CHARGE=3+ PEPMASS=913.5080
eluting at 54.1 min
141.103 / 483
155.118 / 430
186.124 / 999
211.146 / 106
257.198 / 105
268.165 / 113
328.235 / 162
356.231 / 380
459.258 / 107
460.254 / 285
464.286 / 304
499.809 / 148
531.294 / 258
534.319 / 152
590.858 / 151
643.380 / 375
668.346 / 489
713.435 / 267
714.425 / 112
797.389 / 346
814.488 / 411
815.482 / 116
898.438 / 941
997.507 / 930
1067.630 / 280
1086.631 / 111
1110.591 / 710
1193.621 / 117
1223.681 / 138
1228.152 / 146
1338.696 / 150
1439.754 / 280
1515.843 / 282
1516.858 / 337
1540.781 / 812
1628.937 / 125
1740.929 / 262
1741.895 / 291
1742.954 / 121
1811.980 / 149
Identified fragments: 460.254 is y4; 531.294 is y5 +A; 668.346 is y6 +H; 797.389 is y7 +E; 898.438 is y8 +T; 997.507 is y9 +V; 1110.591 is y10 +I; 1223.681 is y11 +I; 1338.696 is y12 +D; 1439.754 is y13 +T; 1540.781 is y14 +T; 1740.929 is y16 +SI; 1811.980 is y17 +A; 186.124 is b1 +[+57.0215]-K; 356.231 is b3 +VA; 713.435 is b6 +PLF; 814.488 is b7 +T; 464.286 is b8^2 +L; 499.809 is b9^2 +A; 1515.843 is b14; 1628.937 is b15 +I; 268.165 is b2-NH3; 1067.630 is b10-H2O; 534.319 is b10-H2O^2; 590.858 is b11-H2O^2; 257.198 is a2; 328.235 is a3; 211.146 is internal PL; 459.258 is internal PLFT; 643.380 is internal PLFTLA; 1516.858 is b14 13C
Plausible peptides:
  [+57.0215]-KVAPLFTLASITTDIIVTEHANQAK, 90%
Precursor error: +0.3 ppm
Share of listed intensity explained: 85%
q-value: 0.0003
Protein's organism: Homo sapiens
Stretches of unproven order: V2-A3, P4-F6, S10-I11, N22-K25

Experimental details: The sample was prepared from Homo sapiens. Conditions of this sample: material: lens fiber cells; extract: urea-insoluble fraction. The proteins had been digested by trypsin. Measured on Q Exactive (HCD).